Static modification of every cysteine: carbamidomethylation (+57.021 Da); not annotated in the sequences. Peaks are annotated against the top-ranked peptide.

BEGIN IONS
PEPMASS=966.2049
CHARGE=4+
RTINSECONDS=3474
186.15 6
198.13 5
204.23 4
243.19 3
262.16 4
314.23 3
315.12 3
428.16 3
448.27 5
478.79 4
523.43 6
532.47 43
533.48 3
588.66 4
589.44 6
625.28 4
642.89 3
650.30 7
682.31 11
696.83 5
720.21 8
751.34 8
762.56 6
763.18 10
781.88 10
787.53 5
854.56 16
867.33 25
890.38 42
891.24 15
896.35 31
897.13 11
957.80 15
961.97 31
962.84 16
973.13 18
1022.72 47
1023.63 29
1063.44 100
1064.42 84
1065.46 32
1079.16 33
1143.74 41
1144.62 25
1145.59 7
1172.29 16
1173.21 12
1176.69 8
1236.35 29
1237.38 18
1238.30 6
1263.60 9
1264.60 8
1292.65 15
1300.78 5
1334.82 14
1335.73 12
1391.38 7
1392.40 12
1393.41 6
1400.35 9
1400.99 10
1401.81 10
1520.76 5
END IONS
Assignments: y2 +SR = 262.16; y3 +W = 448.27; y5 +SD = 650.30; y6 +T = 751.34; y9 +PSQ = 1063.44; y9^2+ = 532.47; y10 +L = 1176.69; y11 +S = 1263.60; b17^2+ = 973.13; b18^2+ +V = 1022.72; b18^3+ = 682.31; b19^2+ +L = 1079.16; b20^2+ +E = 1143.74; b21^2+ +G = 1172.29; b21^3+ = 781.88; b22^2+ +Q = 1236.35; b23^3+ +Q = 867.33; b24^3+ +S = 896.35; b25^2+ +L = 1400.35; b24-H2O^2+ = 1334.82; precursor-H2O^4+ = 961.97; y9 isotope = 1064.42; y11 isotope = 1264.60
Top hit: MPMHSHVQAPDAREEDIVLEGQQSLPSQTSDWSR [good]
Modified residues: none; Formula: C162H253N49O57S2; Theoretical neutral mass: 3860.7846 Da; Precursor mass error: +1.5 ppm; Cleavages seen: 13 of 33; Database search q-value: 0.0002; Protein: Protein FAM171B (Fam171b, Q14CH0); Observed mass: 3860.790 Da

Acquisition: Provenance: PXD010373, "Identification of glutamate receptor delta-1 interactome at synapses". Origin (species): Mus musculus. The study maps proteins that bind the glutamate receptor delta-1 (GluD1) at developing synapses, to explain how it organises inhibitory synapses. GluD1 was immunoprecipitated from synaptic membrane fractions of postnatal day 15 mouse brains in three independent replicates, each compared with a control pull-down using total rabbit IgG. Sample details: strain: Swiss; material: brain synaptic membrane fraction; time: postnatal day 15; extract: immunoprecipitation, on-bead tryptic digest. The digesting enzyme was trypsin. Spectra were recorded on Orbitrap Fusion Lumos using HCD fragmentation. MS2 resolution: low (0.5 m/z tolerance).